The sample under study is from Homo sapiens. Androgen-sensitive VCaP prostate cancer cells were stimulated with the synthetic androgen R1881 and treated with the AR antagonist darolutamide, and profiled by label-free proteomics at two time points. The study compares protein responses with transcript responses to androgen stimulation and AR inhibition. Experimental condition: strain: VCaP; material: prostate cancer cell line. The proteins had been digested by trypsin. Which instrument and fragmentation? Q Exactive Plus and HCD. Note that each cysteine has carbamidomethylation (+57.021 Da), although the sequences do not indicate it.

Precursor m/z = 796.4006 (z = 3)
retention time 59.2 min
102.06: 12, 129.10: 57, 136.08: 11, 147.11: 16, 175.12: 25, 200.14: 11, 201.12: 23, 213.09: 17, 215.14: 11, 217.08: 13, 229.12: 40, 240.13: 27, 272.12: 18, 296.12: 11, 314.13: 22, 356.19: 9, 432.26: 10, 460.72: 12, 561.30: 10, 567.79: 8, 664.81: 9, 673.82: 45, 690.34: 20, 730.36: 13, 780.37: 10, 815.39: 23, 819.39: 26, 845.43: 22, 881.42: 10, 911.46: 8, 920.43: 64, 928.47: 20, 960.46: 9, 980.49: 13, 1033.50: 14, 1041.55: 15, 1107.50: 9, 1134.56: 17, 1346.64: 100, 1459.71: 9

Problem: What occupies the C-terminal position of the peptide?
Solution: Arginine [R].

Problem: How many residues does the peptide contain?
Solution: It contains 20 residues.

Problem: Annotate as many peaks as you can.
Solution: y1 (175.12); y3 (432.26); y4 (561.30); y5 (690.34); y6 (819.39); y7 (920.43); y7²⁺ (460.72); y8 (1033.50); y9 (1134.56); y9²⁺ (567.79); y11 (1346.64); y11²⁺ (673.82); y12 (1459.71); y12²⁺ (730.36); b7 (815.39); b8 (928.47); b9 (1041.55); y11-H2O²⁺ (664.81); b2-H2O (240.13); b8-NH3 (911.46); a1 (102.06); internal-EV-CO (201.12); internal-PD (213.09); internal-TI (215.14); internal-SE (217.08); internal-EV (229.12); internal-PDT-H2O (296.12); internal-PDT (314.13); internal-QNL (356.19)

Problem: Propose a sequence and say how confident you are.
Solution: EKSEVQNLLPDTITEEEKER (prob. 98%)

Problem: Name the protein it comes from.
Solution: Serine/threonine-protein kinase SMG1 (SMG1, Q96Q15), residues 1649 to 1668.

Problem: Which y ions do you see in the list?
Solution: y1, y3, y4, y5, y6, y7, y8, y9, y11 and y12.

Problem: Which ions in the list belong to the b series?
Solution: b7, b8 and b9.

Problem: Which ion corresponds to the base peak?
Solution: The ion y11 accounts for m/z 1346.64: the last 11 residues (PDTITEEEKER), charge 1+.